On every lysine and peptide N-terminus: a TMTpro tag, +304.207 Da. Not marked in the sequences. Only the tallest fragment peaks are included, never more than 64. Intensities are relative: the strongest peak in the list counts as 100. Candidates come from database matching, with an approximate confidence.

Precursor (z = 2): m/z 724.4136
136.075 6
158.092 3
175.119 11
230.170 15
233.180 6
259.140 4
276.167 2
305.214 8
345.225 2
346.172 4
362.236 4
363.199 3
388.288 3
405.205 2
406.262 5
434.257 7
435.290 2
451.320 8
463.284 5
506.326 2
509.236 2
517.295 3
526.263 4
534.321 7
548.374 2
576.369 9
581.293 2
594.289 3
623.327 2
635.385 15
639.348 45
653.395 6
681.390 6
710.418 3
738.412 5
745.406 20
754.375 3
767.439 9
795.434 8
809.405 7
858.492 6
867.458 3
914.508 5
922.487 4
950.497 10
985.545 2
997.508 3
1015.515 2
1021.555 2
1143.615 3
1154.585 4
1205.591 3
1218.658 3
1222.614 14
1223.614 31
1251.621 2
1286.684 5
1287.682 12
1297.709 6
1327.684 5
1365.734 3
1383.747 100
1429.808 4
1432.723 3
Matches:
- GTAFGGW(ox)K - strong
Elemental formula: C55[13C]14H104N12[15N]4O17 | Monoisotopic mass: 1446.8116 Da | Mass error: +0.7 ppm | Matched intensity: 20% | Bond coverage: 7 of 7 | Protein: Alcohol dehydrogenase class-3 (Adh5, P28474) | Position in protein: 316-323 | Organism: Mus musculus | Observed mass: 1446.813 Da
Annotated peaks:
y1 451.32
y2 653.40
y3 710.42
y4 767.44
y5 914.51
y6 985.55
b1 362.24
b2 463.28
b3 534.32
b4 681.39
b5 738.41
b6 795.43
b7 997.51
y2-H2O 635.39
a2 435.29
a3 506.33
whole tag 305.21

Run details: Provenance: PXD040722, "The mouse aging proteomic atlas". In terms of species, the sample is from Mus musculus. Conditions of this sample: strain: C57BL/6J; genotype: wild type; mixed in run: ages 6, 15, 24 and 30 months. Proteolysis: trypsin. These spectra were measured on Orbitrap Fusion Lumos.